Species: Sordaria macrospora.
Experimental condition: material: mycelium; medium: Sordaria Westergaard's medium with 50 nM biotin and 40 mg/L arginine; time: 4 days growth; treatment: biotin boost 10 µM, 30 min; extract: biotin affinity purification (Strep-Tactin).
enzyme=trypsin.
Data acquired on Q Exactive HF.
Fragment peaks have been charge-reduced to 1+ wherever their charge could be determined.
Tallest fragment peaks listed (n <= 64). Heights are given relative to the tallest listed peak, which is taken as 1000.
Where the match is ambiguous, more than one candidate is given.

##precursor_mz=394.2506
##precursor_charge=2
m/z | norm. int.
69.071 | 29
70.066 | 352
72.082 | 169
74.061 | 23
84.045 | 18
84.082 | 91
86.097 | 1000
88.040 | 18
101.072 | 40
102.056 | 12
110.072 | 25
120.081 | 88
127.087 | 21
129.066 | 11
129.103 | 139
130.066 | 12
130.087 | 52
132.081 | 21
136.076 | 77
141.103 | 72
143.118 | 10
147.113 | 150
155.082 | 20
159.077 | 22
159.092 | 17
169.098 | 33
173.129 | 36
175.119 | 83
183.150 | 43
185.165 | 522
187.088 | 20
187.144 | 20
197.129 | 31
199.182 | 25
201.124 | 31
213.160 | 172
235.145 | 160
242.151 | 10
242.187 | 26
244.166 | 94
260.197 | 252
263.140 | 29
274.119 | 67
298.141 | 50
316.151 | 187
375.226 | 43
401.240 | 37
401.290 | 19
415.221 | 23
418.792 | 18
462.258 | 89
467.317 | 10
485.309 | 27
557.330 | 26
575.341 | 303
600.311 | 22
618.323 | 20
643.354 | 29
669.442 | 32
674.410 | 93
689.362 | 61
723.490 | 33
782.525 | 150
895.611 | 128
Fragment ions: 86.097 -> immonium L/I; 185.165 -> a2; 575.341 -> y5; 260.197 -> y2; 316.151 -> internal-LSD; 213.160 -> b2; 72.082 -> immonium V; 147.113 -> y1; 129.103 -> y1-H2O; 674.410 -> y6; 84.082 -> immonium K-NH3; 462.258 -> y4; 130.087 -> y1-NH3; 298.141 -> internal-LSD-H2O; 375.226 -> y3; 173.129 -> internal-LS-CO; 201.124 -> internal-LS; 557.330 -> y5-H2O; 242.187 -> y2-H2O; 415.221 -> internal-VLSD; 88.040 -> immonium D
Peptide call: IVLSDLK, near certain
Chemical formula: C36H66N8O11
Theoretical neutral mass: 786.4851 Da
Bonds covered: 6 of 6
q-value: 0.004
Species: Sordaria macrospora
Observed mass: 786.487 Da